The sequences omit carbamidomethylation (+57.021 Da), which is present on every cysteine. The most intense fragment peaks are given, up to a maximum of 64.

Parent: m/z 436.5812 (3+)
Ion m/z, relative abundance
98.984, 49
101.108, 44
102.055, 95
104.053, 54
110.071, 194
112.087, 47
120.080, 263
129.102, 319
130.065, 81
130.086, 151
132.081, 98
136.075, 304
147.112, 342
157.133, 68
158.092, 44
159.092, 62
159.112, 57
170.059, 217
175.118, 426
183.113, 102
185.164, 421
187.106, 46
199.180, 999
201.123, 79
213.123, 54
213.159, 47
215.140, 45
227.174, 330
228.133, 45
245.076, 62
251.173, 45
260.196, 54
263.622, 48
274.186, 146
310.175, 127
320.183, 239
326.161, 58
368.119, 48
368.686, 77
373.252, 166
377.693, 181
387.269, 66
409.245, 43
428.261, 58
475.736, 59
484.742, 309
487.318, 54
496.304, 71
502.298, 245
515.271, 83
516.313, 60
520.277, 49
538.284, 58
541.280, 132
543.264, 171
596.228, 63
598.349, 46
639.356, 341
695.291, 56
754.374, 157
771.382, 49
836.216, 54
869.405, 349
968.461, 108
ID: LLIVDDHEVVR [0.50]; else LLLVDDHEVVR [0.50]
Precursor neutral mass: 1306.722 Da
Ions assigned under the best match:
102.055  immonium E
110.071  immonium H
112.087  immonium R-NH3
158.092  y1-NH3
175.118  y1
185.164  int(IV-CO)
199.180  a2
213.159  int(IV)
227.174  b2
274.186  y2
320.183  y5²⁺
368.119  int(DDH)
368.686  y6-H2O²⁺
373.252  y3
377.693  y6²⁺
475.736  y8-H2O²⁺
484.742  y8²⁺
502.298  y4
541.280  y9²⁺
639.356  y5
754.374  y6
869.405  y7
968.461  y8

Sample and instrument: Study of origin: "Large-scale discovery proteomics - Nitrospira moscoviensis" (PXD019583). The sample material stems from Nitrospira moscoviensis. The sample: run type: fraction series; strain: M-1; genome: NZ_CP011801.1; material: cells; medium: NOB mineral salts medium with nitrite; setting: membrane bioreactor, steady state; extract: soluble protein fraction, high pH reversed-phase fractionated; fraction: high pH fraction 3. The proteins were cleaved with trypsin. Measurements were performed with Q Exactive as the instrument.